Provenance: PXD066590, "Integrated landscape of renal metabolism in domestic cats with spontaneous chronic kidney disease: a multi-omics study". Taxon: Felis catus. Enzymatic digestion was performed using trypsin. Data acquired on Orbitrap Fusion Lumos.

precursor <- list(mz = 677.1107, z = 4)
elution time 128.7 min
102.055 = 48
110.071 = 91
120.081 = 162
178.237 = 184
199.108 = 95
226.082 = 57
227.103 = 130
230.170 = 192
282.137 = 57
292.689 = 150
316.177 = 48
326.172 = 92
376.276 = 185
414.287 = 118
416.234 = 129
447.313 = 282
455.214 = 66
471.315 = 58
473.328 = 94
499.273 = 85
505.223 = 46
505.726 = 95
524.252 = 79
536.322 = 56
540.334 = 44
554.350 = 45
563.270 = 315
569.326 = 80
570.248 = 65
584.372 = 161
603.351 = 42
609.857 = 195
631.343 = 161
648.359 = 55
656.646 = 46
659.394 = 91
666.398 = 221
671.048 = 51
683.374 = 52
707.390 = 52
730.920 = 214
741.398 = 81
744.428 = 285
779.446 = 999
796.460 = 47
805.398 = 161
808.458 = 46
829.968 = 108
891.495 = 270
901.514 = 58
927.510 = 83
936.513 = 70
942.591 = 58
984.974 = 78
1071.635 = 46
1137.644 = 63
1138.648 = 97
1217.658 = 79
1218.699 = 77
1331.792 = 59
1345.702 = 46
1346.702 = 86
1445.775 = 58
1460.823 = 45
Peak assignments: 102.055 = imm E, 120.081 = imm F, 199.108 = internal-TP, 227.103 = internal-PE, 230.170 = intact tag, 376.276 = y1, 414.287 = y5²⁺, 416.234 = b2, 473.328 = y2, 499.273 = b3-CH4SO, 536.322 = y7²⁺, 563.270 = b3, 609.857 = y8²⁺, 666.398 = y9²⁺, 730.920 = y10²⁺, 741.398 = b5-CH4SO, 779.446 = y11²⁺, 805.398 = b5, 829.968 = y12²⁺, 942.591 = y6, 1071.635 = y7, 1218.699 = y8, 1331.792 = y9, 1460.823 = y10
Sequence: (+229.16)-DAM(+15.99)LENQTPELFEDVVRPK(+229.16) 99%
Modified residues: a TMT 6/10/11-plex tag on the N-terminus, oxidation on M3 and a TMT 6/10/11-plex tag on K19; Calculated mass: 2704.4148 Da; Precursor error: -0.4 ppm; Matched intensity: 52%; Backbone bonds with an ion: 13 of 18; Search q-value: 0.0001; Organism: Felis catus; Neutral mass: 2704.414 Da; Order taken from the database: D1-A2, L4-E5, N6-Q7, V15-R17